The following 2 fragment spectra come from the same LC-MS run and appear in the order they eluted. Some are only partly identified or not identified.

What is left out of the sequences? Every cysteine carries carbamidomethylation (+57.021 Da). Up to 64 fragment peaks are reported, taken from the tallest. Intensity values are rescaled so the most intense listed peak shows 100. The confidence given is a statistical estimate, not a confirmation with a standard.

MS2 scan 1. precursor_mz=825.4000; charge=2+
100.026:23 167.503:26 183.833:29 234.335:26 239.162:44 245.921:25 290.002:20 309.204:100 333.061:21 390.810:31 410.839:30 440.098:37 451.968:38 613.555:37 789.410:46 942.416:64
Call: unknown

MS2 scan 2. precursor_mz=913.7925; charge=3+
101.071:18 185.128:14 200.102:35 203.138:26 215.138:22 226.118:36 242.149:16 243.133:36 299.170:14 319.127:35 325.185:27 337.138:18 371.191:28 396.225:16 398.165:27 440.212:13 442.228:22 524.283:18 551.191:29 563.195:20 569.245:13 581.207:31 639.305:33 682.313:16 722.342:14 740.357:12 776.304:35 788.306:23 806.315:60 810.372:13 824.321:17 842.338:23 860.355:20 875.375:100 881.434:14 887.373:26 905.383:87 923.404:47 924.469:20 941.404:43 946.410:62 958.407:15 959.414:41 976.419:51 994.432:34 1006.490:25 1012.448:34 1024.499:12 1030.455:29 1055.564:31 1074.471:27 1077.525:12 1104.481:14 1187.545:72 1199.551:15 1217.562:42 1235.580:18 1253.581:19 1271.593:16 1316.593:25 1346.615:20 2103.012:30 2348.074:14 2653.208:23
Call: unassigned

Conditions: The study's record names Homo sapiens and Mus musculus. The peptides were analyzed without enzymatic digestion. MS instrument: Q Exactive.